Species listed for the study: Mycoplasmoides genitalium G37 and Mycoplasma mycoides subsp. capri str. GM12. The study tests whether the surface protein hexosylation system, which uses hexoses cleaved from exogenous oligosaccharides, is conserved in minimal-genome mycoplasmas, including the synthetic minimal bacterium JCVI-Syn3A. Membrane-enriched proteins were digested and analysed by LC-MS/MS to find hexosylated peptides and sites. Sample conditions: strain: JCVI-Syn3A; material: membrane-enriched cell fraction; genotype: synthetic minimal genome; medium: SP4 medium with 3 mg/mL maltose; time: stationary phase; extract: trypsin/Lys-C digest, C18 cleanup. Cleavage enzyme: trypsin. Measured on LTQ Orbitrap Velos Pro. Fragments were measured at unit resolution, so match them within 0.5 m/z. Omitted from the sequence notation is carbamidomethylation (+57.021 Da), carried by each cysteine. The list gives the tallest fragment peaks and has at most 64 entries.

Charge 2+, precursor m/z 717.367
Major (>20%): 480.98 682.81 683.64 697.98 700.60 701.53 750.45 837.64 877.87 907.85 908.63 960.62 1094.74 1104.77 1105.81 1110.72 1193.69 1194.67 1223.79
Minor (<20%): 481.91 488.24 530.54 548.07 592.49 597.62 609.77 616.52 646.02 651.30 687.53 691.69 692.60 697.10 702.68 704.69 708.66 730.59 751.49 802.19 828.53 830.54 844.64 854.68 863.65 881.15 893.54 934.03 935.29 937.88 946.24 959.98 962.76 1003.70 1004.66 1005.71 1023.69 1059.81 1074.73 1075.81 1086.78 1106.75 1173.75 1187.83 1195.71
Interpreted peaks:
488.24 → y4
616.52 → y5
730.59 → y6
1003.70 → y8
1104.77 → y9
946.24 → b8
708.66 → parent-H2O 2+
1105.81 → y9 iso1
Potential peptides: {"DTITCLNQLLN[Deamidated]K": "35%"}
Precursor neutral mass: 1432.719 Da